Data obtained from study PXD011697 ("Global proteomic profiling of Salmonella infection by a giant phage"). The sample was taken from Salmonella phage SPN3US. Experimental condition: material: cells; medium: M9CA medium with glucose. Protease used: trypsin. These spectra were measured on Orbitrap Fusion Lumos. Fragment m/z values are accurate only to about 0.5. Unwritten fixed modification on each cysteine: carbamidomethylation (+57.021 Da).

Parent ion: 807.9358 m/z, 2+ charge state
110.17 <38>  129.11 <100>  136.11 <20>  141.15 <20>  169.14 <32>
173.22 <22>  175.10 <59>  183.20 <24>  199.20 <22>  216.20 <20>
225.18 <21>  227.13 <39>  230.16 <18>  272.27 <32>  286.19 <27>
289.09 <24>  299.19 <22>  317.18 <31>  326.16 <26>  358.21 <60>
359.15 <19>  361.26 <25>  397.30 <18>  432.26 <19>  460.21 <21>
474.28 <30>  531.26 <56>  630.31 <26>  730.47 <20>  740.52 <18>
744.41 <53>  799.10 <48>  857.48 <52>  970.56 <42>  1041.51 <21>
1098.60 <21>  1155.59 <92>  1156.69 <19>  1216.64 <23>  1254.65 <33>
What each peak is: 175.10 (y1 +R) | 474.28 (y4 +PSD) | 531.26 (y5 +G) | 630.31 (y6 +V) | 744.41 (y7 +N) | 857.48 (y8 +L) | 970.56 (y9 +L) | 1098.60 (y10 +Q) | 1155.59 (y11 +G) | 1254.65 (y12 +V) | 230.16 (b2 +KT) | 361.26 (b3 +M) | 460.21 (b4 +V) | 740.52 (b7-H2O) | 432.26 (a4) | 730.47 (a7) | 799.10 (precursor-H2O(2+)) | 1156.69 (y11 13C)
Possible peptides:
1) KTMVGQLLNVGPSDR	98%
Calculated monoisotopic mass: 1613.8559 Da
Precursor mass error: +0.7 ppm
Explained intensity: 50%
Bond coverage: 11 of 14
Residues the ladder does not order: K1-T2, P12-D14